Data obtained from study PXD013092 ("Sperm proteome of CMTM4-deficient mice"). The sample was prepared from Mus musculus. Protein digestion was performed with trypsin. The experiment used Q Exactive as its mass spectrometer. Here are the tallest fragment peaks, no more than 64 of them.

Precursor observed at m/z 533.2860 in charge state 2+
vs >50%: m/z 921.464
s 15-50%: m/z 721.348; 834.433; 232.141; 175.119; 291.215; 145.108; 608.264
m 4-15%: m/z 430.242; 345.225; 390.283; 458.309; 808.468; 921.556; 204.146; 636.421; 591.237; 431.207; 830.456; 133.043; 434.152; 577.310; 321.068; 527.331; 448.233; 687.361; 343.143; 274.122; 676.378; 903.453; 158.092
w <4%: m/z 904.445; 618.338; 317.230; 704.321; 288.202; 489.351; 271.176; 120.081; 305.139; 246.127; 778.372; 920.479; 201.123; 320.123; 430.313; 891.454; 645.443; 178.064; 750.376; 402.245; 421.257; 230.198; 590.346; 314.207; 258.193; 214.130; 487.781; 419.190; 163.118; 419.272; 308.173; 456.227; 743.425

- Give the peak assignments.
  175.119 → y(1)
288.202 → y(2)
448.233 → y(3)
608.264 → y(4)
721.348 → y(5)
834.433 → y(6)
232.141 → b(1)
345.225 → b(2)
458.309 → b(3)
618.338 → b(4)
778.372 → b(5)
891.454 → b(6)
158.092 → y(1)-NH3
271.176 → y(2)-NH3
431.207 → y(3)-NH3
591.237 → y(4)-NH3
704.321 → y(5)-NH3
204.146 → a(1)
317.230 → a(2)
430.313 → a(3)
590.346 → a(4)
750.376 → a(5)
434.152 → int(LC[+57.0215]C[+57.0215])
133.043 → imm(C(cam))
145.108 → cleaved tag

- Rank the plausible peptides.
  * [+144.1021]-SILC[+57.0215]C[+57.0215]LR (very likely)
* [+144.1021]-SLLC[+57.0215]C[+57.0215]IR (long shot)